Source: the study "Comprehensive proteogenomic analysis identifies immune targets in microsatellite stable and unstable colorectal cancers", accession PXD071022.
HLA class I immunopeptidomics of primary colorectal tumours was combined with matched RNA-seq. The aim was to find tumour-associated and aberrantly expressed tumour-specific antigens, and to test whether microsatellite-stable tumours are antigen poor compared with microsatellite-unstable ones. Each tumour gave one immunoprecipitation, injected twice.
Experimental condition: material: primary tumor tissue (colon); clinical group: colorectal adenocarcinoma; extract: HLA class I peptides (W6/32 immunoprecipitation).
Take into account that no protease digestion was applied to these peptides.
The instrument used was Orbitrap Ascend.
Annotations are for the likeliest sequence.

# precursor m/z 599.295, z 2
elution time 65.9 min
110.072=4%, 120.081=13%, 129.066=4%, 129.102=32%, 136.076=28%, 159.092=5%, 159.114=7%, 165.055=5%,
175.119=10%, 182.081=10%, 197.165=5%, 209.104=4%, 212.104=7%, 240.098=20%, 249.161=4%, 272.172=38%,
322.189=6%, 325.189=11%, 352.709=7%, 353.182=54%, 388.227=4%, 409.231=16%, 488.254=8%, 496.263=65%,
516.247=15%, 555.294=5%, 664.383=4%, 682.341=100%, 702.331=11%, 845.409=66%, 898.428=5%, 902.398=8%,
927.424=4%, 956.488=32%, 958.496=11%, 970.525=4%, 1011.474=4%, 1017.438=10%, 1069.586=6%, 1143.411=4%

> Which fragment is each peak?
- y1, 175.119
- y2, 272.172
- y3, 409.231
- y4, 496.263
- y5, 682.341
- y6, 845.409
- y7, 958.496
- b2, 240.098
- b3, 353.182
- b4, 516.247
- b5, 702.331
- a2, 212.104
- a3, 325.189
- a4, 488.254
- immonium H, 110.072
- immonium Y, 136.076
- immonium W, 159.092

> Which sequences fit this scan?
[-17.0265]-QQLYWSHPR
Confidence: 99%

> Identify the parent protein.
Small ribosomal subunit protein uS14 (RPS29, P62273), residues 4 to 12.

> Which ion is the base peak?
What appears at m/z 682.341 is y5, namely the last 5 residues (WSHPR), charge 1+.

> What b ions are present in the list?
b2, b3, b4 and b5.

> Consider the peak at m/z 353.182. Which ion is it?
The annotation at m/z 353.182 is b3, which stands for the first 3 residues (QQL), charge 1+.